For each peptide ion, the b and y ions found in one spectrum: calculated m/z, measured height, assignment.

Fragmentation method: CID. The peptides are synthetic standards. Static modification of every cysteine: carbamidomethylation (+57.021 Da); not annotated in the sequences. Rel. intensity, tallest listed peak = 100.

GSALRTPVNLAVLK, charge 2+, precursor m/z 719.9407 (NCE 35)
260.197 -> 19 y2
329.182 -> 1 b4
359.265 -> 11 y3
378.753 -> 1 y7++
430.302 -> 10 y4
448.751 -> 3 b9++
485.283 -> 11 b5
505.293 -> 26 b10++
540.812 -> 90 b11++
543.386 -> 4 y5
555.853 -> 3 y10++
586.331 -> 9 b6
590.346 -> 42 b12++
612.395 -> 5 y11++
646.888 -> 7 b13++
647.914 -> 4 y12++
657.429 -> 13 y6
683.383 -> 8 b7
691.430 -> 6 y13++
756.498 -> 1 y7
782.452 -> 14 b8
853.551 -> 11 y8
896.495 -> 16 b9
954.598 -> 14 y9
1009.579 -> 15 b10
1080.616 -> 53 b11
1110.699 -> 2 y10
1179.684 -> 100 b12
1292.769 -> 42 b13
1294.821 -> 2 y12

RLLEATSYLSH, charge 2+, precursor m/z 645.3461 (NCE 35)
243.109 -> 27 y2
356.193 -> 8 y3
383.277 -> 3 b3
467.753 -> 1 b8++
512.319 -> 13 b4
519.256 -> 5 y4
524.295 -> 3 b9++
567.811 -> 7 b10++
583.356 -> 6 b5
606.288 -> 7 y5
684.404 -> 9 b6
707.336 -> 4 y6
771.436 -> 15 b7
778.373 -> 9 y7
907.416 -> 3 y8
934.499 -> 36 b8
1020.500 -> 6 y9
1047.583 -> 95 b9
1134.615 -> 100 b10

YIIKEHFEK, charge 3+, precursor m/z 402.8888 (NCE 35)
147.113 -> 1 y1
277.155 -> 7 b2
392.721 -> 1 b6++
409.214 -> 4 y6++
423.224 -> 3 y3
465.756 -> 100 y7++
522.298 -> 12 y8++
530.777 -> 2 b8++
560.283 -> 2 y4
689.325 -> 6 y5
784.435 -> 2 b6
817.420 -> 1 y6

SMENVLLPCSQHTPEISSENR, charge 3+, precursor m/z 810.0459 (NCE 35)
348.122 -> 1 b3
462.165 -> 3 b4
505.237 -> 2 y4
516.751 -> 3 y9++
561.234 -> 16 b5
585.281 -> 2 y10++
592.269 -> 5 y5
674.318 -> 10 b6
692.826 -> 4 y12++
705.353 -> 4 y6
749.345 -> 1 b13++
772.842 -> 3 y13++
787.402 -> 20 b7
797.871 -> 2 b14++
821.368 -> 95 y14++
862.393 -> 2 b15++
877.910 -> 51 y15++
884.455 -> 1 b8
918.935 -> 2 b16++
931.448 -> 7 y8
934.452 -> 100 y16++
962.451 -> 2 b17++
983.986 -> 8 y17++
1032.496 -> 2 y9
1041.008 -> 11 y18++
1044.485 -> 1 b9
1070.488 -> 1 b19++
1105.529 -> 11 y19++
1127.509 -> 3 b20++

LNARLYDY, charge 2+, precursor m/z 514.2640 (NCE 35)
182.081 -> 40 y1
228.134 -> 19 b2
284.682 -> 4 b5++
297.108 -> 65 y2
299.171 -> 5 b3
366.214 -> 2 b6++
400.701 -> 1 y6++
423.727 -> 77 b7++
455.272 -> 16 b4
457.722 -> 2 y7++
460.171 -> 14 y3
568.357 -> 28 b5
573.255 -> 7 y4
729.357 -> 12 y5
731.420 -> 93 b6
800.394 -> 49 y6
846.447 -> 100 b7
914.437 -> 12 y7

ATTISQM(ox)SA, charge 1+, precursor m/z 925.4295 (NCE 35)
324.122 -> 16 y3
387.224 -> 4 b4
452.181 -> 19 y4
474.256 -> 2 b5
539.213 -> 100 y5
602.314 -> 29 b6
652.297 -> 35 y6
749.350 -> 85 b7
753.345 -> 51 y7
836.382 -> 56 b8
854.392 -> 5 y8

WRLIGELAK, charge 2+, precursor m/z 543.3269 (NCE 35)
218.150 -> 21 y2
331.234 -> 35 y3
343.188 -> 14 b2
378.214 -> 4 b6++
434.756 -> 7 b7++
450.287 -> 4 y8++
456.272 -> 15 b3
460.277 -> 4 y4
470.274 -> 5 b8++
517.298 -> 16 y5
569.356 -> 17 b4
626.377 -> 7 b5
630.382 -> 6 y6
743.466 -> 23 y7
755.420 -> 87 b6
868.504 -> 68 b7
939.541 -> 100 b8